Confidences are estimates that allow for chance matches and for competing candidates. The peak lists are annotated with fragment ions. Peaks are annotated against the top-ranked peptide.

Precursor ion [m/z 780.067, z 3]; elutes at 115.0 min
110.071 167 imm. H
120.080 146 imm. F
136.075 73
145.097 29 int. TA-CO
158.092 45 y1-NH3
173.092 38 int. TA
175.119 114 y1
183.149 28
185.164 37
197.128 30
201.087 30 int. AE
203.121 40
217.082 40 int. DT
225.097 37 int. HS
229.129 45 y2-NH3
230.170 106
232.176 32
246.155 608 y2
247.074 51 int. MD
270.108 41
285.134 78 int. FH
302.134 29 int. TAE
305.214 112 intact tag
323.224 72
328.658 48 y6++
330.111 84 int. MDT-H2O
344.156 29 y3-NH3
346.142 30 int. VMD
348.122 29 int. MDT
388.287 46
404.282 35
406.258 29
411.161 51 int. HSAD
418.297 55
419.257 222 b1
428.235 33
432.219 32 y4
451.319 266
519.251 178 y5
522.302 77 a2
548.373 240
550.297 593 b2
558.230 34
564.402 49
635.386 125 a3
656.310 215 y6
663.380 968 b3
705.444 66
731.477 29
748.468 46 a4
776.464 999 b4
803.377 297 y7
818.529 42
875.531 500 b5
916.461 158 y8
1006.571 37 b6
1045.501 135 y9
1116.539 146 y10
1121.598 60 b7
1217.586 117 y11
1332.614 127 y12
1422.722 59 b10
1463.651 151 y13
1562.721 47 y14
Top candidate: [+304.2071]-NMLLVMDTAEIFHSADAR
Estimated confidence: very strong, 99%
Elemental formula: C95[13C]7H165N25[15N]2O31S2
Share of listed intensity explained: 84%
Protein match: Golgi-specific brefeldin A-resistance guanine nucleotide exchange factor 1 (Gbf1, Q6DFZ1)
Species: Mus musculus
Measured neutral mass: 2337.179 Da

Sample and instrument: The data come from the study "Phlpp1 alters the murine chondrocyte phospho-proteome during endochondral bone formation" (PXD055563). Derived from Mus musculus. Experimental condition: material: chondrocytes; extract: total protein (unenriched); fraction: 10. The digestion used trypsin. Tandem mass spectra were obtained on Orbitrap Fusion Lumos.